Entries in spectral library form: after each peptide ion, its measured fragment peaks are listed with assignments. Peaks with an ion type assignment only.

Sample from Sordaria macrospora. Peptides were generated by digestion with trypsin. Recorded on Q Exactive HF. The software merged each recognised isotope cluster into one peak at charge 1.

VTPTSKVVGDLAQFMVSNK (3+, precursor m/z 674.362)
725.367[100] y6
348.188[84] y3
173.129[80] a2
853.427[63] y7
578.299[60] y5
1820.961[58] y17
201.124[57] b2
447.258[54] y4
1209.593[39] y11
924.463[38] y8
869.509[35] b9
836.397[35] y7-NH3
1308.664[35] y12
612.373[35] internal PTSKVV
414.233[33] internal PTSK
513.304[31] internal PTSKV
835.414[24] y7-H2O
261.156[23] y2
Confidence: very high, 99%